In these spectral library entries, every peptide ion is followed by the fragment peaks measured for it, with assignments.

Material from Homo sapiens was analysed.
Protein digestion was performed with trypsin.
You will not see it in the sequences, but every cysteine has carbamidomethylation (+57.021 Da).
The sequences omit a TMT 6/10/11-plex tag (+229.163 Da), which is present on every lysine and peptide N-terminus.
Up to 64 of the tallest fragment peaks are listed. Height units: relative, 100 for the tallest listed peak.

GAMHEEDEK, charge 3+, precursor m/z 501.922
[
    102.0548: 3 imm(E)
    110.0716: 100 imm(H)
    112.7322: 1
    120.0808: 3
    124.8276: 1
    160.4518: 1
    175.1192: 9
    230.1705: 23 intact tag
    248.1799: 6
    267.1088: 2 internal HE
    285.2241: 2
    287.1900: 2 b1
    330.2330: 3 a2
    358.2287: 29 b2
    376.2787: 15 y1
    461.2742: 13 a3
    487.3083: 3 y2-18
    489.2692: 58 b3
    505.3157: 13 y2
    598.3339: 8 a4
    620.3454: 11 y3
    626.3275: 7 b4
    731.3748: 2 y4-18
    749.3848: 9 y4
    878.4333: 6 y5
    969.8547: 2
    1133.3806: 2
    1138.5690: 2
    1160.6514: 2
    1252.3391: 2
    1340.0585: 2
]
Certainty: 99%